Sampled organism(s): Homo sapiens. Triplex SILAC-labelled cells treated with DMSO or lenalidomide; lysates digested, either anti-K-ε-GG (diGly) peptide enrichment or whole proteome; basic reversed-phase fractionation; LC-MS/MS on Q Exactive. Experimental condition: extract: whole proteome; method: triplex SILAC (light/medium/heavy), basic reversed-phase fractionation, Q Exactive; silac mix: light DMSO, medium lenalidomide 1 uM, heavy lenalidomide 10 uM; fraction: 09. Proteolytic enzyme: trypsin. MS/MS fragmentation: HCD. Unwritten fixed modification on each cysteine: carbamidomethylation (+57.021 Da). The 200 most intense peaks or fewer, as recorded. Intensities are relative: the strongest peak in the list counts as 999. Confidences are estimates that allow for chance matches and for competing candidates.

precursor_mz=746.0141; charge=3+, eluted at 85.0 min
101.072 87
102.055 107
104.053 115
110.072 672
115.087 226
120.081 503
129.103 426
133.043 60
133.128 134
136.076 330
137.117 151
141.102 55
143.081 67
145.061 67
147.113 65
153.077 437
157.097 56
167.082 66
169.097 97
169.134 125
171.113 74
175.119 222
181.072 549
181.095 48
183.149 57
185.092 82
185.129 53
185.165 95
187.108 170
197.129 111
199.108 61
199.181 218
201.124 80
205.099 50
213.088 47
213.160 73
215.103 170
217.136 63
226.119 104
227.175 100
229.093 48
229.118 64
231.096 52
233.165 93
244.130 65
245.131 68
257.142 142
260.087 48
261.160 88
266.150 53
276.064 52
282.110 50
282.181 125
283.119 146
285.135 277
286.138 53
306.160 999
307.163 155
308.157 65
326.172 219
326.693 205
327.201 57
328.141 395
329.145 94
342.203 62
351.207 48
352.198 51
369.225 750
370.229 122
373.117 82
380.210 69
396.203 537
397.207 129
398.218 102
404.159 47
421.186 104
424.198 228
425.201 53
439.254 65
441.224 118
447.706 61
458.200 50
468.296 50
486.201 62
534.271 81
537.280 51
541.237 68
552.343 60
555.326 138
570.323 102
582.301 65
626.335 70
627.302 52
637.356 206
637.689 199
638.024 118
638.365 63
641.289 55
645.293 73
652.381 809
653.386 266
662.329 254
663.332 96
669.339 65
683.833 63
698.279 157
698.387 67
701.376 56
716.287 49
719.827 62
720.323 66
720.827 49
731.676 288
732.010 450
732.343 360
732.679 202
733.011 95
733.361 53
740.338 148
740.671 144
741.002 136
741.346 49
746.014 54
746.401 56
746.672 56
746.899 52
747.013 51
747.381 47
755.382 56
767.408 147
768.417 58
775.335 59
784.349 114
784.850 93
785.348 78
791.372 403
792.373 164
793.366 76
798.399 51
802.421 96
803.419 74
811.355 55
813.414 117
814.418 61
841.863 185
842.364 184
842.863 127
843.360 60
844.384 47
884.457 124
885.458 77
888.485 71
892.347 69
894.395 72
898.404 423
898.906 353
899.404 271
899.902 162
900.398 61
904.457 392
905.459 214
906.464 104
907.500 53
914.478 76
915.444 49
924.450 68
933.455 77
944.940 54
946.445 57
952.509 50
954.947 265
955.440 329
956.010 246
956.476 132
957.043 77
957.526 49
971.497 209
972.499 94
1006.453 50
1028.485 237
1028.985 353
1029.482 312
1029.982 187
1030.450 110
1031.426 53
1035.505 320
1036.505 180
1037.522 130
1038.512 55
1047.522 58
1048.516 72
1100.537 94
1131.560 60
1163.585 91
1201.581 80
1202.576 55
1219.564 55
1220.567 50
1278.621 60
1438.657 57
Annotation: y2 = 306.160 | imm. H = 110.072 | b1 = 181.072 | imm. F = 120.081 | a1 = 153.077 | y14++ = 898.404 | y6 = 791.372 | b2 = 328.141 | y7 = 904.457 | y14++ isotope = 898.906 | y16++ isotope = 1028.985 | y8 = 1035.505 | y16++ 2nd isotope = 1029.482 | y14++ 2nd isotope = 899.404 | y15++ = 954.947 | y5 = 662.329 | y16++ = 1028.485 | y1 = 175.119 | y7 isotope = 905.459 | y16++ 3rd isotope = 1029.982 | y13++ = 841.863 | y13++ isotope = 842.364 | y8 isotope = 1036.505 | y6 isotope = 792.373 | y14++ 3rd isotope = 899.902 | y2 isotope = 307.163 | p-NH3+++ = 740.338 | p-NH3+++ isotope = 740.671 | p-NH3+++ 2nd isotope = 741.002 | y13++ 2nd isotope = 842.863 | b3 = 441.224 | imm. M = 104.053 | y12++ = 784.349 | imm. E = 102.055 | y3 = 421.186 | y7 2nd isotope = 906.464 | y5 isotope = 663.332 | b2 isotope = 329.145 | y12++ isotope = 784.850 | y9 = 1163.585 | imm. Q = 101.072 | y4 = 534.271 | y12++ 2nd isotope = 785.348 | y11++ isotope = 720.323 | y9++ = 582.301 | b5 = 669.339 | y11++ = 719.827 | int(ILD) = 342.203 | y13++ 3rd isotope = 843.360 | imm. C(cam) = 133.043 | y10 = 1278.621 | y11 = 1438.657 | p+++ = 746.014 | y11++ 2nd isotope = 720.827 | y3-NH3 = 404.159
Match: [Carbamyl]-HFILDECDKMLEQLDMR - 99%
Chemical formula: C94H150N26O31S3
Monoisotopic mass: 2235.0122 Da
Precursor mass error: +3.7 ppm
Matched intensity: 41%
Cleavages seen: 16 of 16
Taxon: Homo sapiens
Observed mass: 2235.020 Da
Order taken from the database: none
Likely co-fragmented peptide: LLPVEPCDLTEGFDPSVPPR, charge 3, m/z 746.71; its peaks: b2 = 227.175 | y3 = 369.225 | y4 = 468.296 | b5 = 552.343 | y5 = 555.326 | y6 = 652.381 | y7 = 767.408 | y8 = 914.478 | b8 = 924.450 | y9 = 971.497 | y10 = 1100.537 | y11 = 1201.581